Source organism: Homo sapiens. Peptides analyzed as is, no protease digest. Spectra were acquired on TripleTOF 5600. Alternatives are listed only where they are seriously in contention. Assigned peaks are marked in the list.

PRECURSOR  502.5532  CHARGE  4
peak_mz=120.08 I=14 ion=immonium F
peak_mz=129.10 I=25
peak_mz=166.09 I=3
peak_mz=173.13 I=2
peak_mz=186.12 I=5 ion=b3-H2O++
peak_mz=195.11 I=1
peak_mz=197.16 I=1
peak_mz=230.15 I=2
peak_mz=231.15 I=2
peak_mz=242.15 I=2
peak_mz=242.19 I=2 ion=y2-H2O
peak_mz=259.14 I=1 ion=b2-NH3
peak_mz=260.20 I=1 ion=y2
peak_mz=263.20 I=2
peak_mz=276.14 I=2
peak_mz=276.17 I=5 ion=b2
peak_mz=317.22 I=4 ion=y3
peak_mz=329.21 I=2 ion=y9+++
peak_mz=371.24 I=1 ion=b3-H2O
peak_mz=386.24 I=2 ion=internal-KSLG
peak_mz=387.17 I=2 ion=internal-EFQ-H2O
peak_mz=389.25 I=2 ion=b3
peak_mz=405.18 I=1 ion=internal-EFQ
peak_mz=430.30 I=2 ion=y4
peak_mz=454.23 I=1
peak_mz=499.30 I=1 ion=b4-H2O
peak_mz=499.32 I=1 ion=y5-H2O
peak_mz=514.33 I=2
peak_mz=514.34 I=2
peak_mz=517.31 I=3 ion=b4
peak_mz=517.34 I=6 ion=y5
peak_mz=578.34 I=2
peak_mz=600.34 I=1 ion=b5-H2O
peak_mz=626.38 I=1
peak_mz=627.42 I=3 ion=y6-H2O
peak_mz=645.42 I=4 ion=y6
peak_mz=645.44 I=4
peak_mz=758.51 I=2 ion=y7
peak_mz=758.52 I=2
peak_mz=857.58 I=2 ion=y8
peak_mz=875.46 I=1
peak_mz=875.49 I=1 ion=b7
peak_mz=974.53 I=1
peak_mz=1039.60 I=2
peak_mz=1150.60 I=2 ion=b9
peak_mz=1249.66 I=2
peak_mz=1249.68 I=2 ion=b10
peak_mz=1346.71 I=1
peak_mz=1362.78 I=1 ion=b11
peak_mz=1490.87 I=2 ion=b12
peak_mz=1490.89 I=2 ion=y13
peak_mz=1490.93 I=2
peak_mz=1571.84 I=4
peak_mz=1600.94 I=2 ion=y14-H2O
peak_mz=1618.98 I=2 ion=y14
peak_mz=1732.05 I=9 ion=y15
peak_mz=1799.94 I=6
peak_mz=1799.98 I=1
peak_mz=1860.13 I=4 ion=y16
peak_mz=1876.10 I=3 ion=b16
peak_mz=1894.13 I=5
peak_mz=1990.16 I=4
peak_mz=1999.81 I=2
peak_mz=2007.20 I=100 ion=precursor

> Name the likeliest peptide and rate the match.
FKLQTKEFQVLKSLGKL [0.99]

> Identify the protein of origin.
Beta-galactoside alpha-2,6-sialyltransferase 1 (ST6GAL1, P15907), residues 38 to 54.

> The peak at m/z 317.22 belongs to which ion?
Ion: y3. m/z: 317.22. Corresponds to the last 3 residues (GKL), charge 1+.

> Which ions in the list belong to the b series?
b2, b3, b4, b7, b9, b10, b11, b12 and b16.